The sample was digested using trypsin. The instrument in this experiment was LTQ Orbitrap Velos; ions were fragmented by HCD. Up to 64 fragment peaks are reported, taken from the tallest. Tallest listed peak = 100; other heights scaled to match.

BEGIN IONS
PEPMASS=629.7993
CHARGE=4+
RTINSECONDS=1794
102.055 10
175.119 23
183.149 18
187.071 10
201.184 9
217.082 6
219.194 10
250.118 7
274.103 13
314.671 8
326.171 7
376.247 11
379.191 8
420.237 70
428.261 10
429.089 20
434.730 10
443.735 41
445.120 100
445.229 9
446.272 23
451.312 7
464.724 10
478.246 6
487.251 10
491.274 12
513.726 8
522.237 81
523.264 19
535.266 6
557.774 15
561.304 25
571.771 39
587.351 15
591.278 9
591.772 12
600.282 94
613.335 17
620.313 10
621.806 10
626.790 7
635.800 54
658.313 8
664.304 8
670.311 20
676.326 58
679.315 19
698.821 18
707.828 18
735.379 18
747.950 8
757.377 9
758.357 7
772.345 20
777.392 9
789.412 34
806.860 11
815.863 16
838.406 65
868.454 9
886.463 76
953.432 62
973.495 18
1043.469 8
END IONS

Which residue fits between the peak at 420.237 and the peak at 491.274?
The distance between the peaks is 71.037, which fits the residue mass of alanine (A), 71.037.

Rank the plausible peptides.
(itraq8)-DAHENGDVGASGESPLDDTAVR (99%)

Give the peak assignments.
{"y(1) +R": 175.119, "y(4) +TAV": 446.272, "y(5) +D": 561.304, "y(6) +D": 676.326, "y(7) +L": 789.412, "y(8) +P": 886.463, "y(8)^2": 443.735, "y(9) +S": 973.495, "y(9)^2": 487.251, "b(1) +(itraq8)-D": 420.237, "b(2) +A": 491.274, "b(3)^2 +H": 314.671, "b(4) +E": 757.377, "b(4)^2": 379.191, "b(6)^2 +NG": 464.724, "b(7) +D": 1043.469, "b(7)^2": 522.237, "b(8)^2 +V": 571.771, "b(9)^2 +G": 600.282, "b(10)^2 +A": 635.800, "b(11)^2 +S": 679.315, "b(12)^2 +G": 707.828, "b(13)^2 +E": 772.345, "b(14)^2 +S": 815.863, "y(4)-18": 428.261, "y(6)-18": 658.313, "y(8)-18": 868.454, "y(8)-18^2": 434.730, "y(9)-18^2": 478.246, "b(7)-17^2": 513.726, "b(9)-18^2": 591.278, "b(9)-17^2": 591.772, "b(10)-18^2": 626.790, "b(11)-18^2": 670.311, "b(12)-18^2": 698.821, "b(14)-18^2": 806.860, "int. GE": 187.071, "int. ES": 217.082, "int. SGE": 274.103, "int. PLD": 326.171, "immonium E": 102.055}